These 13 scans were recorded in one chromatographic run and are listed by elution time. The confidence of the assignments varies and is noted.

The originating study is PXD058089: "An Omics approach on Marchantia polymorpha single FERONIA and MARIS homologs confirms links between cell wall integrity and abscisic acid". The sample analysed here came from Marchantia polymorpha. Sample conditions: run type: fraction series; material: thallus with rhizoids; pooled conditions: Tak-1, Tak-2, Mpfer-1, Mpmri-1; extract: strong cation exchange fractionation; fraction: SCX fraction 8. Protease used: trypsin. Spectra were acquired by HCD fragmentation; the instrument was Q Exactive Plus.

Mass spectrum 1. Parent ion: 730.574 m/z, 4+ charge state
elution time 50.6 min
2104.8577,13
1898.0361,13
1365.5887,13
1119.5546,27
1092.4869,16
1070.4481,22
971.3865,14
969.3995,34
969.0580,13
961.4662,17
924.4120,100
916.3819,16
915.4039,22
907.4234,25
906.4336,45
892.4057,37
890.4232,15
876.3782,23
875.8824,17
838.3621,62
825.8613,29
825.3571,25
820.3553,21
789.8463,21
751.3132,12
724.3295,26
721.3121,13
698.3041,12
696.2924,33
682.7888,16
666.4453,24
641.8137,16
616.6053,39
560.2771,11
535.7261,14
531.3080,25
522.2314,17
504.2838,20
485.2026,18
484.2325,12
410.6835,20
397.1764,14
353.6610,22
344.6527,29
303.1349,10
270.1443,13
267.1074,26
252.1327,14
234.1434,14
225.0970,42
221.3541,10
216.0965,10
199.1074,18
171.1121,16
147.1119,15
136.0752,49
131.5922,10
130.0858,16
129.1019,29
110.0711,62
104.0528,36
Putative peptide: HSPAETTNMTPTAVDGNTHQEEGFM(ox)AK with an M+2 precursor - very high
Explained intensity: 64%
Bonds covered: 13 of 26
Fragment matches: imm. M = 104.0528, imm. H = 110.0711, y1-H2O+ = 129.1019, y1-NH3+ = 130.0858, y1+ = 147.1119, internal AV = 171.1121, internal TP = 199.1074, internal TN = 216.0965, b2+ = 225.0970, internal PTA-H2O = 252.1327, internal PTA = 270.1443, b6-H2O++ = 303.1349, b7-H2O++ = 353.6610, b8-H2O++ = 410.6835, internal PTAVD = 484.2325, b9++ = 485.2026, b5+ = 522.2314, b10++ = 535.7261, y17+++ = 616.6053, y12++ = 682.7888, y6+ = 698.3041, b7+ = 724.3295, y14++ = 789.8463, b8-H2O+ = 820.3553, y15++ = 825.3571, y15++ isotope = 825.8613, b8+ = 838.3621, y16++ = 875.8824, y16++ isotope = 876.3782, y17-CH4SO++ = 892.4057, y17-H2O++ = 915.4039, y17++ = 924.4120, b9+ = 969.3995, b10+ = 1070.4481, y9+ = 1092.4869

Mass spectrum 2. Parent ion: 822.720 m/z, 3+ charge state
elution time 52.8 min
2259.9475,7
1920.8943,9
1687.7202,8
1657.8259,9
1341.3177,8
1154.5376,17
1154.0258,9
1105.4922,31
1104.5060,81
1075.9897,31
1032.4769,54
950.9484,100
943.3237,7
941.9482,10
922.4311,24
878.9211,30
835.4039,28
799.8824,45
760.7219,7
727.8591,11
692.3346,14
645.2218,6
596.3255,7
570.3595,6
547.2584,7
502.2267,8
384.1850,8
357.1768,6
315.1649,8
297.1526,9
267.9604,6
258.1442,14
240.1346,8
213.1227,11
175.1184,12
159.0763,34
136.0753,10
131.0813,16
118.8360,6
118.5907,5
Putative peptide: SAVGSYGSSAGSAGSGSEGPGMVRPPR with an M+1 precursor - high
Explained intensity: 79%
Bonds covered: 12 of 26
Protein match: HTH La-type RNA-binding domain-containing protein (AXG93_3932s1120, A0A176VHF9)
Fragment matches: a2+ = 131.0813, imm. Y = 136.0753, b2+ = 159.0763, y1+ = 175.1184, b3-H2O+ = 240.1346, b3+ = 258.1442, b4-H2O+ = 297.1526, b4+ = 315.1649, b5-H2O+ = 384.1850, y14++ = 692.3346, y15++ = 727.8591, y17++ = 799.8824, y18++ = 835.4039, y19++ = 878.9211, y20++ = 922.4311, y21-H2O++ = 941.9482, y21++ = 950.9484, y22++ = 1032.4769, y23++ = 1075.9897, y24++ = 1104.5060, y25++ = 1154.0258, y25++ isotope = 1154.5376

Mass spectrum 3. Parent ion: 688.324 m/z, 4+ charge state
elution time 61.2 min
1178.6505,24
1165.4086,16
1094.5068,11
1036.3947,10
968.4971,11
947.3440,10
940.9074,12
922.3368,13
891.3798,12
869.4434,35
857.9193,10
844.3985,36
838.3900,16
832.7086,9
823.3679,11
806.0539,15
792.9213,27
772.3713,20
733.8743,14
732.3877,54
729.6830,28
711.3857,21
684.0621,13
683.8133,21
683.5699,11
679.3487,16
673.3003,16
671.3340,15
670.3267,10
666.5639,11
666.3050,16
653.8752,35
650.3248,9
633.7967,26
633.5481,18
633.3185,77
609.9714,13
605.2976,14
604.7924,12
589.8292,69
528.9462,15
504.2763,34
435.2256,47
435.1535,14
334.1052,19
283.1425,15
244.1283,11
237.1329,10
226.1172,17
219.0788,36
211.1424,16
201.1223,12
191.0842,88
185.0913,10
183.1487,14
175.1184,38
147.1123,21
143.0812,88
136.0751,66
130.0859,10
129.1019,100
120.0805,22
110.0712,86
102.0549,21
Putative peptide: SMDTKDDENEYDKPIVHVESIER with an M+1 precursor - very high
Explained intensity: 70%
Bonds covered: 16 of 22
Protein match: Low-temperature-induced 65 kDa protein (AXG93_1921s1000, A0A176WLX3)
Fragment matches: imm. E = 102.0549, imm. H = 110.0712, imm. Y = 136.0751, y1+ = 175.1184, internal PI-CO = 183.1487, a2+ = 191.0842, internal SI = 201.1223, internal PI = 211.1424, b2+ = 219.0788, internal VH = 237.1329, y4-NH3++ = 244.1283, b3+ = 334.1052, b4+ = 435.1535, y7++ = 435.2256, y4+ = 504.2763, y13+++ = 528.9462, y10++ = 589.8292, y20++++ = 604.7924, y15+++ = 609.9714, y5+ = 633.3185, y21++++ = 633.5481, y21++++ isotope = 633.7967, y11++ = 653.8752, b17+++ = 673.3003, parent-H2O++++ = 683.5699, parent-NH3++++ = 683.8133, parent-NH3++++ isotope = 684.0621, y12++ = 711.3857, y18+++ = 729.6830, y6+ = 732.3877, y19+++ = 772.3713, y13++ = 792.9213, y20+++ = 806.0539, y21+++ = 844.3985, y7+ = 869.4434, b15++ = 891.3798, b8+ = 922.3368, b16++ = 940.9074, b9+ = 1036.3947, y10+ = 1178.6505

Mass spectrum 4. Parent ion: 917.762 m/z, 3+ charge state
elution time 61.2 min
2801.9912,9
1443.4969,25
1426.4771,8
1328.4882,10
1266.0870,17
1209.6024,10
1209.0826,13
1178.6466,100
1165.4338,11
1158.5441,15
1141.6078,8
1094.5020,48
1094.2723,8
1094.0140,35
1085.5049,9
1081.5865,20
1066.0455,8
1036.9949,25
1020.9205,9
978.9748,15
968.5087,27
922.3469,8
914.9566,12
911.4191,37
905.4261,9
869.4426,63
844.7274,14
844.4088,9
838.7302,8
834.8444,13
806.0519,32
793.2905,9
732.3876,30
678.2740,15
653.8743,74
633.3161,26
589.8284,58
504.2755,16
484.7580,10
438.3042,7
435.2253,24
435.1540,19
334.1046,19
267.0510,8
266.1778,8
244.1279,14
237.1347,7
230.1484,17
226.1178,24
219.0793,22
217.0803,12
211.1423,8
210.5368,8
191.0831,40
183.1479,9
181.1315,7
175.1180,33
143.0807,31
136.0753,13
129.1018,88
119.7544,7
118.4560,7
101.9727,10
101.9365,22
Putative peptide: SMDTKDDENEYDKPIVHVESIER with an M+2 precursor - very high
Explained intensity: 68%
Bonds covered: 18 of 22
Protein match: Low-temperature-induced 65 kDa protein (AXG93_1921s1000, A0A176WLX3)
Fragment matches: imm. Y = 136.0753, y1+ = 175.1180, internal PI-CO = 183.1479, a2+ = 191.0831, internal PI = 211.1423, internal DT = 217.0803, b2+ = 219.0793, internal TK = 230.1484, internal VH = 237.1347, y4-NH3++ = 244.1279, b3+ = 334.1046, b4+ = 435.1540, y7++ = 435.2253, internal KPIV = 438.3042, y8++ = 484.7580, y4+ = 504.2755, y10++ = 589.8284, y5+ = 633.3161, y11++ = 653.8743, b6+ = 678.2740, y6+ = 732.3876, b7+ = 793.2905, y20+++ = 806.0519, b14++ = 834.8444, y7+ = 869.4426, parent-NH3+++ = 911.4191, b8+ = 922.3469, y8+ = 968.5087, y16++ = 978.9748, y9+ = 1081.5865, y18-NH3++ = 1085.5049, y18++ = 1094.0140, b10+ = 1165.4338, y10+ = 1178.6466, y21++ = 1266.0870, b11+ = 1328.4882, b12-NH3+ = 1426.4771, b12+ = 1443.4969

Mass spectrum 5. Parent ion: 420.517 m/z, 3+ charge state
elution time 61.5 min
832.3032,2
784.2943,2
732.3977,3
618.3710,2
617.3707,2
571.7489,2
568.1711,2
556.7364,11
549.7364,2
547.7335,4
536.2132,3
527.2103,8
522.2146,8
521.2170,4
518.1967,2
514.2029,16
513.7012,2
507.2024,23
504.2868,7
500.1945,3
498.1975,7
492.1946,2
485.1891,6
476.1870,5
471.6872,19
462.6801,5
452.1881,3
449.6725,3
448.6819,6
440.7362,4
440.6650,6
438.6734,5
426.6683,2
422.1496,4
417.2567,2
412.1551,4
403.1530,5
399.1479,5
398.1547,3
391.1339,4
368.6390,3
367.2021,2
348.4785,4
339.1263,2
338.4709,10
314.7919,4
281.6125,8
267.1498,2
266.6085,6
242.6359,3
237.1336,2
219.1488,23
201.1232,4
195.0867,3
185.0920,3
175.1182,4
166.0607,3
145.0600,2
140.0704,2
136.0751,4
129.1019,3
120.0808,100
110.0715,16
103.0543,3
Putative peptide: FVHGAADSFTVA plus a calcium ion in place of two protons (+37.947 Da), site not determined - very low
Fragment matches: imm. H = 110.0715, imm. F = 120.0808, internal HG = 195.0867, internal TV = 201.1232, a2+ = 219.1488, internal VH = 237.1336, y10+++ = 338.4709, b7++ = 368.6390, b8-H2O++ = 403.1530, b8++ = 412.1551, y10-H2O++ = 498.1975, y10++ = 507.2024, b10-H2O++ = 527.2103, b10++ = 536.2132, y11-H2O++ = 547.7335, y11++ = 556.7364

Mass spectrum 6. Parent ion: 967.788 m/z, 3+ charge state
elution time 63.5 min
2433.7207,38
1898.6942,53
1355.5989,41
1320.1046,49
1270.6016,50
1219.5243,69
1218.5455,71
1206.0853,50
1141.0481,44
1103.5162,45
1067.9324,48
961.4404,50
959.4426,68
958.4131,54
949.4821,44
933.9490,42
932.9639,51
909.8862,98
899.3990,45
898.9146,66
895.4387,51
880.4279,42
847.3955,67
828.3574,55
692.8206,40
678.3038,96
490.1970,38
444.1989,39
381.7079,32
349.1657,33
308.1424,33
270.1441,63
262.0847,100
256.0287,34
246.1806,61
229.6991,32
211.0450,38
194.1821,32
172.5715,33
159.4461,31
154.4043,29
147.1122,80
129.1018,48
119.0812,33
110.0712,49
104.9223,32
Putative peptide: TC(cam)VEMGDKNPIVSIHDQGAGGNC(cam)NVVK with an M+2 precursor - low; else TC(cam)VEMGDKN(deam)PIVSIHDQGAGGNC(cam)NVVK with an M+1 precursor - low
A deamidated peptide is hard to tell from a heavier isotope of the unmodified one.
Protein match: phosphoribosylformylglycinamidine synthase (AXG93_2015s1190, A0A176W4C9)
Fragment matches (first sequence): imm. H = 110.0712, y1-H2O+ = 129.1018, y1+ = 147.1122, y2+ = 246.1806, b2+ = 262.0847, b4+ = 490.1970, y13++ = 678.3038, y8+ = 847.3955, b16++ = 898.9146, y18++ = 932.9639, parent-NH3+++ = 961.4404, y11+ = 1103.5162, y12+ = 1218.5455, y13+ = 1355.5989

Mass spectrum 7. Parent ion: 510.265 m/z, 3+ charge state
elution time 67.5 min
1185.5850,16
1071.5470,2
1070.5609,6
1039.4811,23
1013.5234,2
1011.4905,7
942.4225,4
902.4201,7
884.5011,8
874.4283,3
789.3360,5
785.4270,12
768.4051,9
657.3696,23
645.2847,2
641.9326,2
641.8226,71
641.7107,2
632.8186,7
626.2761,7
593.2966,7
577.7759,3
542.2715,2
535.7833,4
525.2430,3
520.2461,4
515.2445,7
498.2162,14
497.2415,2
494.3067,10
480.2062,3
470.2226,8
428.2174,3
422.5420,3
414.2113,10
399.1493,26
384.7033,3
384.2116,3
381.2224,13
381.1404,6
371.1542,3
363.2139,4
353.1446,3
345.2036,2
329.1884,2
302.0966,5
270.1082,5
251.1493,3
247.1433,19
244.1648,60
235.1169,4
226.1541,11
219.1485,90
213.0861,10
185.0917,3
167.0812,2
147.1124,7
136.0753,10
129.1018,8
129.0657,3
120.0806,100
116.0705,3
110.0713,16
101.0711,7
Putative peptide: VFPN(deam)GEVQYLHPK - very high
Explained intensity: 84%
Bonds covered: 10 of 12
Fragment matches: imm. Q = 101.0711, imm. H = 110.0713, imm. F = 120.0806, y1-H2O+ = 129.1018, imm. Y = 136.0753, y1+ = 147.1124, internal PN(deam)-CO = 185.0917, internal PN(deam) = 213.0861, a2+ = 219.1485, y2-H2O+ = 226.1541, internal HP = 235.1169, y2+ = 244.1648, b2+ = 247.1433, internal LH = 251.1493, internal PN(deam)G = 270.1082, internal N(deam)GE = 302.0966, y5++ = 329.1884, y3-H2O+ = 363.2139, y3+ = 381.2224, y6-NH3++ = 384.7033, internal PN(deam)GE = 399.1493, internal YLH = 414.2113, y11+++ = 428.2174, y4+ = 494.3067, internal PN(deam)GEV = 498.2162, y9++ = 535.7833, internal QYLH = 542.2715, y10++ = 593.2966, internal PN(deam)GEVQ = 626.2761, y11-H2O++ = 632.8186, y11++ = 641.8226, b6+ = 645.2847, y5+ = 657.3696, y6-NH3+ = 768.4051, y6+ = 785.4270, y7+ = 884.5011, y9+ = 1070.5609, y10+ = 1185.5850

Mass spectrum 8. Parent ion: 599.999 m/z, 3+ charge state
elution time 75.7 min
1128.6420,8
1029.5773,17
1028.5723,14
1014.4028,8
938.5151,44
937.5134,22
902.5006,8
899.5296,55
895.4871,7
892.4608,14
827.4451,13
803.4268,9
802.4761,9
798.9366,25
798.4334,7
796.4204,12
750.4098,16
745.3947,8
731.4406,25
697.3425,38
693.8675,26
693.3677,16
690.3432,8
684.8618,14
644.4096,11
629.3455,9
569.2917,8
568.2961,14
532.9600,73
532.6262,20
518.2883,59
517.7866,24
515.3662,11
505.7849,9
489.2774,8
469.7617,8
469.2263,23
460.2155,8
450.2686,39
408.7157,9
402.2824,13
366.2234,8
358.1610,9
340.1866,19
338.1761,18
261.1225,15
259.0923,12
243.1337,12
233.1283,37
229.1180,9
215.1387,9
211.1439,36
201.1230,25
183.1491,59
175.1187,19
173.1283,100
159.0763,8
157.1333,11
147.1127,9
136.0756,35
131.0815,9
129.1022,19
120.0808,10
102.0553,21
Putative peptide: SIPLEEVEPASEIVKR with an M+2 precursor - very high
Explained intensity: 52%
Bonds covered: 10 of 15
Fragment matches: imm. E = 102.0553, a2+ = 173.1283, y1+ = 175.1187, b2+ = 201.1230, internal PLE = 340.1866, internal EEV = 358.1610, y6++ = 366.2234, y3+ = 402.2824, y8++ = 450.2686, internal PLEE = 469.2263, y9-H2O++ = 505.7849, y4+ = 515.3662, y14+++ = 532.6262, y14+++ isotope = 532.9600, internal PLEEV = 568.2961, y5+ = 644.4096, y12++ = 693.3677, y12++ isotope = 693.8675, internal PLEEVE = 697.3425, y6+ = 731.4406, b7-H2O+ = 750.4098, y14++ = 798.4334, y14++ isotope = 798.9366, y7+ = 802.4761, y8+ = 899.5296, y9+ = 1028.5723, y9+ isotope = 1029.5773

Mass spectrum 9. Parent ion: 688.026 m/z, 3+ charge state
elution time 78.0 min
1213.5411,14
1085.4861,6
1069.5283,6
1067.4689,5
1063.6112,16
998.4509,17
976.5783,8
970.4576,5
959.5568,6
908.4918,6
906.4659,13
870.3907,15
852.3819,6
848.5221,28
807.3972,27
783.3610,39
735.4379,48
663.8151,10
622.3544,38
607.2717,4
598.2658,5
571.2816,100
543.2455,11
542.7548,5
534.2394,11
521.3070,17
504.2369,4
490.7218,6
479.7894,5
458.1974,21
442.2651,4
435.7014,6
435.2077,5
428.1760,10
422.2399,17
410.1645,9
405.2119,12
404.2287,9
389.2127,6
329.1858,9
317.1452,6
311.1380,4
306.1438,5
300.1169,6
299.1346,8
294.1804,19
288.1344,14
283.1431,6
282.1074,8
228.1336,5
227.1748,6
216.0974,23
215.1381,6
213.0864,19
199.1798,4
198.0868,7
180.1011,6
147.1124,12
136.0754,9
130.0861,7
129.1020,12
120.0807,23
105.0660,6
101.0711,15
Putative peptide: RGDELPDSQSQLLTVQFK with an M+1 precursor - very high
Explained intensity: 81%
Bonds covered: 13 of 17
Fragment matches: imm. Q = 101.0711, imm. F = 120.0807, y1-H2O+ = 129.1020, y1-NH3+ = 130.0861, y1+ = 147.1124, internal SQ-H2O = 198.0868, internal LL-CO = 199.1798, internal PD = 213.0864, internal LT = 215.1381, internal SQ = 216.0974, internal LL = 227.1748, internal VQ = 228.1336, internal PDS-H2O = 282.1074, y2+ = 294.1804, internal PDS = 300.1169, y3-H2O+ = 404.2287, y3-NH3+ = 405.2119, y3+ = 422.2399, internal PDSQ = 428.1760, b8++ = 435.7014, internal SQLL = 442.2651, b4+ = 458.1974, y8-H2O++ = 479.7894, b9-H2O++ = 490.7218, y4+ = 521.3070, b10-H2O++ = 534.2394, b10++ = 543.2455, b5+ = 571.2816, b11-H2O++ = 598.2658, b11++ = 607.2717, y5+ = 622.3544, b12++ = 663.8151, y6+ = 735.4379, b7+ = 783.3610, y7+ = 848.5221, b8-H2O+ = 852.3819, b8+ = 870.3907, y8-NH3+ = 959.5568, a9+ = 970.4576, y8+ = 976.5783, b9+ = 998.4509, y9+ = 1063.6112, b10-H2O+ = 1067.4689, b10+ = 1085.4861, b11+ = 1213.5411

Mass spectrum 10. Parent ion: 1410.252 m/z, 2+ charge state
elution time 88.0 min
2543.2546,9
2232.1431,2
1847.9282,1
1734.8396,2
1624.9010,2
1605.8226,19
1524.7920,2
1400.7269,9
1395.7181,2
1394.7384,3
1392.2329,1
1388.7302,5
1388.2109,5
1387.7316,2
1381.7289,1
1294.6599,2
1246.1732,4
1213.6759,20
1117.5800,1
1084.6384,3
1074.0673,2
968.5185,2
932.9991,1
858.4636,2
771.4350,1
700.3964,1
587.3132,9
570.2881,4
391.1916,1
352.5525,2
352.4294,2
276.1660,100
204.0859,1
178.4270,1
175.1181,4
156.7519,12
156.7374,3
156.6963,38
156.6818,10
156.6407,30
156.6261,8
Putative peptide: VVEVASSPNAPSRPVDELLSAIPVDTR with an M+1 precursor - very high
Explained intensity: 59%
Bonds covered: 16 of 26
Protein match: NAD(P)-binding domain-containing protein (AXG93_960s1210, A0A176VIE5)
Fragment matches: y1+ = 175.1181, y2+ = 276.1660, y3+ = 391.1916, y5-NH3+ = 570.2881, y5+ = 587.3132, y6+ = 700.3964, y7+ = 771.4350, y8+ = 858.4636, y17++ = 932.9991, y18++ = 968.5185, y20++ = 1074.0673, y10+ = 1084.6384, y21++ = 1117.5800, y11+ = 1213.6759, y24++ = 1246.1732, b13+ = 1294.6599, parent-H2O++ = 1400.7269, y14+ = 1524.7920, b16+ = 1605.8226, b17+ = 1734.8396, b18+ = 1847.9282, b22+ = 2232.1431

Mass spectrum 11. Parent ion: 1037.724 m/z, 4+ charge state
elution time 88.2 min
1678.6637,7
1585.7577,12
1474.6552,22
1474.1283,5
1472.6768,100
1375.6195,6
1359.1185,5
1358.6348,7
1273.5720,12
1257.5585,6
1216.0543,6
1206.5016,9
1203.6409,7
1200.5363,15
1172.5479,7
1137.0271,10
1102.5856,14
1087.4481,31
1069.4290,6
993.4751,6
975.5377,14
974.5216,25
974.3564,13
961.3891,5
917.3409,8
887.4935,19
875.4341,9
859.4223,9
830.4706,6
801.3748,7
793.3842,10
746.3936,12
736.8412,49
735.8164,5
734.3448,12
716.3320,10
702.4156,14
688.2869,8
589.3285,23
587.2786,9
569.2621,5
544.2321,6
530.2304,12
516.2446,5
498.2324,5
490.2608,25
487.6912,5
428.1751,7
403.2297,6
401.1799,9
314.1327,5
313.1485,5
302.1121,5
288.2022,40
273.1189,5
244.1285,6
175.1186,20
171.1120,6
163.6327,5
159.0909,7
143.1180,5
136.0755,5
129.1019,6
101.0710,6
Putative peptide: GDDEKDQEGILGSSGIDSAGTEWDVIPSSYYEGTYHIR with an M+1 precursor - very high
Explained intensity: 59%
Bonds covered: 18 of 37
Protein match: Uncharacterized protein (AXG93_209s1050, A0A176VHA8)
Fragment matches: imm. Q = 101.0710, imm. Y = 136.0755, internal GI-CO = 143.1180, imm. W = 159.0909, internal GI = 171.1120, y1+ = 175.1186, internal KD = 244.1285, y2+ = 288.2022, internal WD = 302.1121, internal WDV = 401.1799, b9++ = 487.6912, b10++ = 544.2321, b15-H2O++ = 735.8164, y12++ = 736.8412, y6+ = 746.3936, y13++ = 793.3842, b16++ = 801.3748, y7+ = 875.4341, b8+ = 917.3409, b9+ = 974.3564, y16++ = 993.4751, b10-H2O+ = 1069.4290, b10+ = 1087.4481, y19++ = 1137.0271, y20++ = 1172.5479, b11+ = 1200.5363, y21++ = 1216.0543, b12+ = 1257.5585, y22++ = 1273.5720, y24++ = 1358.6348, y11+ = 1375.6195, y12+ = 1472.6768, y13+ = 1585.7577

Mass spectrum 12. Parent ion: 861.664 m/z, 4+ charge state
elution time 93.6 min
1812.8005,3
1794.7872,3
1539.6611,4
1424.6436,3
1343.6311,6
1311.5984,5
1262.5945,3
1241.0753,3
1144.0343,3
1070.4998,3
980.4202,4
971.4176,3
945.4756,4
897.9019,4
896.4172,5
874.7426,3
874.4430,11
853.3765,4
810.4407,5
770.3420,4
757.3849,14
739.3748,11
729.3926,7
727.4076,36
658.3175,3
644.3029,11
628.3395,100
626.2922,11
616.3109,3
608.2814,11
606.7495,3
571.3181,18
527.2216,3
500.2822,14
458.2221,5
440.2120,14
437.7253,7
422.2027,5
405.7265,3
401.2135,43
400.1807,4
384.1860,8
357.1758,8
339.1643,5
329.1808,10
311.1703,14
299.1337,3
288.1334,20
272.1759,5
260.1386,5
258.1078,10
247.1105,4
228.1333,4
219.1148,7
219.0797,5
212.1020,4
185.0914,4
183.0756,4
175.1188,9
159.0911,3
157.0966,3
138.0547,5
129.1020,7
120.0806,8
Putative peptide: EAGVTWIPSNTFSYYDHVLDTTAM(ox)VGAVPER with an M+1 precursor - very high
Explained intensity: 82%
Bonds covered: 16 of 30
Fragment matches: imm. F = 120.0806, internal GV-CO = 129.1020, internal GV = 157.0966, imm. W = 159.0911, y1+ = 175.1188, b2-H2O+ = 183.0756, internal PS = 185.0914, internal AM(ox) = 219.0797, internal M(ox)V-CO = 219.1148, internal AGV = 228.1333, internal M(ox)V = 247.1105, b3+ = 258.1078, internal TW-CO = 260.1386, internal TW = 288.1334, internal PSN = 299.1337, a4+ = 329.1808, b4-H2O+ = 339.1643, b4+ = 357.1758, y3-NH3+ = 384.1860, internal PSNT = 400.1807, y3+ = 401.2135, y8-CH4SO++ = 405.7265, y8++ = 437.7253, b5-H2O+ = 440.2120, b5+ = 458.2221, y4+ = 500.2822, y5+ = 571.3181, a6+ = 616.3109, b6-H2O+ = 626.2922, y6+ = 628.3395, b6+ = 644.3029, y7+ = 727.4076, a7+ = 729.3926, b7-H2O+ = 739.3748, b7+ = 757.3849, y8-CH4SO+ = 810.4407, y8+ = 874.4430, y9+ = 945.4756, y19++ = 1070.4998, y20++ = 1144.0343, y12+ = 1262.5945, y24++ = 1343.6311

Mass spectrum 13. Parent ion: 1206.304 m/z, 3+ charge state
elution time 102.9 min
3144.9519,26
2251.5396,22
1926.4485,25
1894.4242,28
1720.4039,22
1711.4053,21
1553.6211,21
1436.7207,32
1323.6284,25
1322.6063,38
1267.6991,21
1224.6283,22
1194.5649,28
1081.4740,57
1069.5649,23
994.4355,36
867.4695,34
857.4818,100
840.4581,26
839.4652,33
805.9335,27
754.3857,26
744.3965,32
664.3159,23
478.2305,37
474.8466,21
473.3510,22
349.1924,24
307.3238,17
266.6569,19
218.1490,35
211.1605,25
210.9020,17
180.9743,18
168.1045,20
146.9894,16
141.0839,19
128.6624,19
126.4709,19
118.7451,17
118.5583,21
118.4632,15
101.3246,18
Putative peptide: IQGIGAGFIPSILDVEILDEVIQISSNESVEMAK with an M+2 precursor - high
Explained intensity: 41%
Bonds covered: 10 of 33
Protein match: Cysteine synthase (AXG93_4510s1100, A0A176WGR1)
Fragment matches: y2+ = 218.1490, y3+ = 349.1924, y4+ = 478.2305, y6+ = 664.3159, b8+ = 744.3965, b9-H2O+ = 839.4652, b9-NH3+ = 840.4581, b9+ = 857.4818, y9+ = 994.4355, y10+ = 1081.4740, y11+ = 1194.5649, y12+ = 1322.6063